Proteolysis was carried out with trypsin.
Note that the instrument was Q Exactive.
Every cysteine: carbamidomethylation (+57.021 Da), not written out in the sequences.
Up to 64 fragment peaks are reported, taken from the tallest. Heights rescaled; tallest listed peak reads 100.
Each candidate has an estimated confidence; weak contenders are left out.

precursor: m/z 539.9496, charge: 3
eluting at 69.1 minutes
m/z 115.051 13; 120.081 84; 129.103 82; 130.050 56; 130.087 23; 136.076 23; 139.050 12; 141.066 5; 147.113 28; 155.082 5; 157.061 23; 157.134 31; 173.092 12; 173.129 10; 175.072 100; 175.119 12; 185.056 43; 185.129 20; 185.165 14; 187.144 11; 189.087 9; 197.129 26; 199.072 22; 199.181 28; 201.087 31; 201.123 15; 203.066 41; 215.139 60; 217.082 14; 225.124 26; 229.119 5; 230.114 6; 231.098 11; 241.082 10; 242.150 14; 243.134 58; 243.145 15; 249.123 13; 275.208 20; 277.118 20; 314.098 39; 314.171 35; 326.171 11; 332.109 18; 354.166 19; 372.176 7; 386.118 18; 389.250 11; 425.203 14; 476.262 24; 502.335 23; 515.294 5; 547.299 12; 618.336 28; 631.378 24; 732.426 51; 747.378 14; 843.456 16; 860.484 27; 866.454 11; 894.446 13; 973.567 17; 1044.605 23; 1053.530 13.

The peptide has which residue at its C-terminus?
Lysine, symbol K.

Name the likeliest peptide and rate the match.
DSELEALQTELNKK (firm, 99%)

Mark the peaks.
147.113 -> y1+; 275.208 -> y2+; 389.250 -> y3+; 502.335 -> y4+; 631.378 -> y5+; 732.426 -> y6+; 860.484 -> y7+; 973.567 -> y8+; 1044.605 -> y9+; 203.066 -> b2+; 332.109 -> b3+; 129.103 -> y1-H2O+; 130.087 -> y1-NH3+; 843.456 -> y7-NH3+; 185.056 -> b2-H2O+; 314.098 -> b3-H2O+; 175.072 -> a2+; 314.171 -> internal-LEA; 354.166 -> internal-ELE-H2O; 372.176 -> internal-ELE

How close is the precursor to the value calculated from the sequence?
That is an error of +0.8 ppm, since the calculated m/z is 539.9492.

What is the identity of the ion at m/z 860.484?
Identity of m/z 860.484: y7+ - the last 7 residues (QTELNKK), charge 1+.

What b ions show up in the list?
b2 and b3.